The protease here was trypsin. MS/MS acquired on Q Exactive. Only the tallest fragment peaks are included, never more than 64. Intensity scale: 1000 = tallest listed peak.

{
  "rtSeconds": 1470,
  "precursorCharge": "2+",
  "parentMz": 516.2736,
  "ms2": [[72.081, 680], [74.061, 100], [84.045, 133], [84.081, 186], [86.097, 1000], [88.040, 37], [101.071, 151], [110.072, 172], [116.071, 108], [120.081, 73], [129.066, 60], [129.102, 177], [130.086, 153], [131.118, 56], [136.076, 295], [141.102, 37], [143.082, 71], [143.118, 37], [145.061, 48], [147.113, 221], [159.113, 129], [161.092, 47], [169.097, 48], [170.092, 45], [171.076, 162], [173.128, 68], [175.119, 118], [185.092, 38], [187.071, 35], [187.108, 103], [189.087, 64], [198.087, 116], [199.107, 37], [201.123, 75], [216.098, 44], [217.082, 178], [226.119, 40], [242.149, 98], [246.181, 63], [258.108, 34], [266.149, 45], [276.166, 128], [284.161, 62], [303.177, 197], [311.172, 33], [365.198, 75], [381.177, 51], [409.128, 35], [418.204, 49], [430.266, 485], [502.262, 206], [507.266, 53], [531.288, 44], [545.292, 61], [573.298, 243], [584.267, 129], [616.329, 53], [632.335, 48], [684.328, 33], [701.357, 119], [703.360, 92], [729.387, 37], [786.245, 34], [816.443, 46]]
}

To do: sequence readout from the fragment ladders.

The neutral mass calculated from the precursor m/z 516.2736 and charge 2+ is 1030.533 Da.

y ions: C-terminus first, starting mass water plus a proton (19.018):
y1 147.113: +128.095 = K
y2 246.181: +99.068 = V
y4 430.266: +184.085 = a gap (could be P + S, in either order)
y5 545.292: +115.026 = D
y6 616.329: +71.037 = A
y7 703.360: +87.031 = S
y8 816.443: +113.083 = L/I
What remains between the final y ion and the whole peptide (MH+)? 215.10 = a gap (could be N + T, or Q + S, in either order)

Putting the steps together: [215.10]LSAD[184.085]VK. This is not a full sequence. I and L are not distinguished.

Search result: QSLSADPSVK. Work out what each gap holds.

215.10: QS, 215.091 by calculation
184.085: PS, 184.085 by calculation
Calculated mass 1030.529 Da; observed 1030.533 Da.

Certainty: firm
Annotation: 147.113 [y1 +K] | 246.181 [y2 +V] | 430.266 [y4 +PS] | 545.292 [y5 +D] | 616.329 [y6 +A] | 703.360 [y7 +S] | 816.443 [y8 +L] | 216.098 [b2 +QS] | 129.102 [y1-H2O] | 130.086 [y1-NH3] | 198.087 [b2-H2O] | 311.172 [b3-H2O] | 584.267 [b6-H2O] | 101.071 [a1] | 507.266 [parent-H2O++] | 159.113 [internal-SV-CO] | 169.097 [internal-SV-H2O] | 173.128 [internal-SL-CO] | 185.092 [internal-PS] | 187.071 [internal-AD] | 187.108 [internal-SV] | 201.123 [internal-SL] | 266.149 [internal-PSV-H2O] | 284.161 [internal-PSV] | 72.081 [immonium V] | 84.045 [immonium Q-NH3] | 84.081 [immonium K-NH3] | 86.097 [immonium L/I] | 88.040 [immonium D]